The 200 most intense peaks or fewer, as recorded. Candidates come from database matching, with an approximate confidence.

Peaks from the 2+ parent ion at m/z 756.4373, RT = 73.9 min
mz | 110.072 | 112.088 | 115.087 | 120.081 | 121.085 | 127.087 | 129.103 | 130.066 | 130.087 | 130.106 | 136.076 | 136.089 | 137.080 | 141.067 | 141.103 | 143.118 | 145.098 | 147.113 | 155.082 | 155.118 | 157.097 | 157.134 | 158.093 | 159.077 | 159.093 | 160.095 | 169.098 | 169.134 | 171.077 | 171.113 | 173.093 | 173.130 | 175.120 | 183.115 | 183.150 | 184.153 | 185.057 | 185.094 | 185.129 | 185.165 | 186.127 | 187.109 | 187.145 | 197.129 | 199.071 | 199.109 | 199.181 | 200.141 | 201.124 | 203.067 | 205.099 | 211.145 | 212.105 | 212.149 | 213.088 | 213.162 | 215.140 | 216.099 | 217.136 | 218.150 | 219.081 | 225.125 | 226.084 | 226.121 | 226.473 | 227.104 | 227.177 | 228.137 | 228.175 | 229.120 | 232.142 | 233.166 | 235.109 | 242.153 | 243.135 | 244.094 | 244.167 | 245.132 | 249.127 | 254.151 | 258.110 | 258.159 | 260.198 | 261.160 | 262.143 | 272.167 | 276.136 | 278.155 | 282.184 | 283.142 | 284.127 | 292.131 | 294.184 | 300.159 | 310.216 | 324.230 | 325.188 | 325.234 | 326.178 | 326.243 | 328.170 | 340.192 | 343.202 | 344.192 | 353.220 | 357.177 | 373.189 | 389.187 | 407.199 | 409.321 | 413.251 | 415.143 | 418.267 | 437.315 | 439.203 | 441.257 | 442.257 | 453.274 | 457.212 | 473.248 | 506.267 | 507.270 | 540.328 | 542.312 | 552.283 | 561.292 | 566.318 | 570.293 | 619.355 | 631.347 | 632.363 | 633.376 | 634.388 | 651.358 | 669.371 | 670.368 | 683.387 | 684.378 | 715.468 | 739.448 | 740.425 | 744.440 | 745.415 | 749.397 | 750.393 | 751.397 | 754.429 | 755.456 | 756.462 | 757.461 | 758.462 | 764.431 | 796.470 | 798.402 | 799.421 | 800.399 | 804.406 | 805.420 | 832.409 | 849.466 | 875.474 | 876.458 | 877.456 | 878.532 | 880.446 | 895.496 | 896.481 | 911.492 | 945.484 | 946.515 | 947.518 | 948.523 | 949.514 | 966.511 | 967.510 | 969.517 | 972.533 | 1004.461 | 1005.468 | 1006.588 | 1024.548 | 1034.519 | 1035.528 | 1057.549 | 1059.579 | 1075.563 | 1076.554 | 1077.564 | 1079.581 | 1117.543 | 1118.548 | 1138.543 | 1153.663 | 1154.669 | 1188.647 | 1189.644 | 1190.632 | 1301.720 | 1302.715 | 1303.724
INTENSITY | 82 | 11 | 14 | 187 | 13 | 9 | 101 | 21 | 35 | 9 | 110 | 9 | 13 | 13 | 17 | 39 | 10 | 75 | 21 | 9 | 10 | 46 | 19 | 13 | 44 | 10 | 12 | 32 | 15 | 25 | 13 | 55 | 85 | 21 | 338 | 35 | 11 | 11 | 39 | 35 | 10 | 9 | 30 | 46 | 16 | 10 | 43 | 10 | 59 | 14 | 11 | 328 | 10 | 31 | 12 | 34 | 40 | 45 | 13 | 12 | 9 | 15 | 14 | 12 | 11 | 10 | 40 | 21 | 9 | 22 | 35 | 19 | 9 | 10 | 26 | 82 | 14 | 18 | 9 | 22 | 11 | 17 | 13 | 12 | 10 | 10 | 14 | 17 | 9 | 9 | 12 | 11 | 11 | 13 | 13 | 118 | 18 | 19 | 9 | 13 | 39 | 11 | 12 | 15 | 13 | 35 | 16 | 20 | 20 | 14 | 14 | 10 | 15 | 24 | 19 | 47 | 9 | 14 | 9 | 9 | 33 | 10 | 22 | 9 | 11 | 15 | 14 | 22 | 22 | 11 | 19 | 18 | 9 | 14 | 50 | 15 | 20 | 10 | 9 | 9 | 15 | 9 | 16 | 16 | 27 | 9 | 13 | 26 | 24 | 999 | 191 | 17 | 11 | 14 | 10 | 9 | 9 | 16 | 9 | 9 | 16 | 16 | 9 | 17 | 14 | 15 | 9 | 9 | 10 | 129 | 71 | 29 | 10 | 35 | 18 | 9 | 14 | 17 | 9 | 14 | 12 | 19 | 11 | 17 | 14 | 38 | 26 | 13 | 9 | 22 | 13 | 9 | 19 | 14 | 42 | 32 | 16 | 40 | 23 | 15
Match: PIILEPVMLVEMK
How sure: 90%
Calculated mass: 1510.8503 Da | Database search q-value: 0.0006
Fragment matches: 129.10 = y1-H2O; 130.09 = y1-NH3; 130.11 = y1-H2O M+1; 147.11 = y1; 183.15 = a2; 184.15 = a2 M+1; 211.15 = b2; 212.15 = b2 M+1; 278.16 = y2; 324.23 = b3; 325.23 = b3 M+1; 328.17 = internal PVM; 389.19 = y3-H2O; 407.20 = y3; 409.32 = a4; 437.32 = b4; 441.26 = internal PVML; 442.26 = internal PVML M+1; 453.27 = internal ILEP; 457.21 = internal EPVM; 473.25 = internal MLVE; 506.27 = y4; 507.27 = y4 M+1; 540.33 = internal PVMLV; 619.36 = y5; 669.37 = internal PVMLVE; 750.39 = y6; 751.40 = y6 M+1; 849.47 = y7; 946.52 = y8; 947.52 = y8 M+1; 948.52 = y8 M+2; 1057.55 = y9-H2O; 1075.56 = y9; 1188.65 = y10; 1189.64 = y10 M+1; 1301.72 = y11; 1302.72 = y11 M+1; 1303.72 = y11 M+2

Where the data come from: Digestion enzyme: trypsin. Ion dissociation was performed by HCD.